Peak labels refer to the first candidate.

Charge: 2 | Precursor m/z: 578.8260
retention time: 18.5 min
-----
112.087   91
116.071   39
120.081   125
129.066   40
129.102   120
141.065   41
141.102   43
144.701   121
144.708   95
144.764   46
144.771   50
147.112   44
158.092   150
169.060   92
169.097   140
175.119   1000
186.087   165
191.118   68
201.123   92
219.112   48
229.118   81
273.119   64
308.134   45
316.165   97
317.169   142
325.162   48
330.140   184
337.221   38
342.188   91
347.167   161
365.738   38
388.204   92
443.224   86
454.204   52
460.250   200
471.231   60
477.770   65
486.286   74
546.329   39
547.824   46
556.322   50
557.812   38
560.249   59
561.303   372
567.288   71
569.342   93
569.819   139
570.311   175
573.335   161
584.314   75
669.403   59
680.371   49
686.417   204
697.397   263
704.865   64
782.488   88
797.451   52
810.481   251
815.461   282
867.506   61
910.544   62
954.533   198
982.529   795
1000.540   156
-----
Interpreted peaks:
imm(R-NH3): 112.087
a2: 158.092
b2-NH3: 169.060
y1: 175.119
b2: 186.087
y2-NH3: 273.119
b3-NH3: 325.162
y3-NH3: 330.140
b3: 342.188
y3: 347.167
y4-NH3: 443.224
b4-NH3: 454.204
y4: 460.250
b4: 471.231
y8-NH3 2+: 477.770
y8 2+: 486.286
a5: 556.322
b5-NH3: 567.288
precursor-H2O 2+: 569.819
precursor-NH3 2+: 570.311
y5: 573.335
b5: 584.314
a6: 669.403
b6-NH3: 680.371
y6: 686.417
b6: 697.397
a7: 782.488
y7-H2O: 797.451
b7: 810.481
y7: 815.461
b8: 867.506
y8-NH3: 954.533
b9: 982.529
Best candidate: GQRELIIGDR [high, 99%]
Molecular formula: C48H85N17O16; Intensity explained: 68%; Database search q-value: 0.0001; Protein: ATP synthase F(1) complex subunit alpha, mitochondrial (ATP5F1A, P25705)

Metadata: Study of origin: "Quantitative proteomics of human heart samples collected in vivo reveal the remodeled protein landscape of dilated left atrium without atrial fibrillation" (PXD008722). Sample: Homo sapiens. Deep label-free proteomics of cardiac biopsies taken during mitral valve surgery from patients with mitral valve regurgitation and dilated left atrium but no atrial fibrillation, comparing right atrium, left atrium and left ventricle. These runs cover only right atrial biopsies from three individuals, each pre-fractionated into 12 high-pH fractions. Sample conditions: material: right atrium biopsy; clinical group: mitral valve regurgitation; fraction: 9. Protein digestion was performed with trypsin. The instrument in this experiment was Q Exactive; ions were fragmented by HCD.